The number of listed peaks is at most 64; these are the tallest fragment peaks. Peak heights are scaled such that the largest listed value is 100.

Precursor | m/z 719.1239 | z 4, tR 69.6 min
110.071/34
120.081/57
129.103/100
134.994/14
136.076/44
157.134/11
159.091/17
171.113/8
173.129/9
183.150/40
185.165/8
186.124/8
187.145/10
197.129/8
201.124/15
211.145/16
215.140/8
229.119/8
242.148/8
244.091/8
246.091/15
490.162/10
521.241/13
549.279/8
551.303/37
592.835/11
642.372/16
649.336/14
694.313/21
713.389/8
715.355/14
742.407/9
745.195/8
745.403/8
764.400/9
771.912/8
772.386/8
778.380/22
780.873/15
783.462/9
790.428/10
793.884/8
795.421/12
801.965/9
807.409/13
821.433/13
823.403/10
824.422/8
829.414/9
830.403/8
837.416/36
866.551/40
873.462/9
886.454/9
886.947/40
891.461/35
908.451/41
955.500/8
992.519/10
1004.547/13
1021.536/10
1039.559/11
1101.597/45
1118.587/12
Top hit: MNEDPAKRPKFDMIVPILEKMQDK - 90%
Molecular formula: C126H209N33O37S3 | Monoisotopic mass: 2872.4649 Da | Mass error: +0.5 ppm | Matched intensity: 44% | Bond coverage: 11 of 23 | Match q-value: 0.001 | Protein: Scaffold protein ILK (ILK, Q13418) | Protein positions: 429-452 | Precursor neutral mass: 2872.466 Da | Order not shown by the fragments: M1-N2, E3-D4, P5-D12, M21-K24
Matched peaks: 521.241 = y4+; 649.336 = y5+ +K; 778.380 = y6+ +E; 891.461 = y7+ +L; 1004.547 = y8+ +I; 1101.597 = y9+ +P; 551.303 = y9++; 246.091 = b2+ +MN; 490.162 = b4+ +ED; 715.355 = b12++; 780.873 = b13++ +M; 837.416 = b14++ +I; 886.947 = b15++ +V; 129.103 = y1-H2O+; 873.462 = y7-H2O+; 1039.559 = b18-H2O++; 120.081 = F immonium
Probable second peptide in the scan: ENGKLVINGNPITIFQERD [z=3] - 694.313 = y5+; 908.451 = y7+; 1021.536 = y8+; 1118.587 = y9+

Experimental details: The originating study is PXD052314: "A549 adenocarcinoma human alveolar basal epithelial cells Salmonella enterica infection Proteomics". The study's record names Escherichia coli and Homo sapiens. Experimental condition: strain: A549; material: cells. Peptides analyzed as is, no protease digest. The fragmentation method was HCD, and the measurements were made on Orbitrap Exploris 480.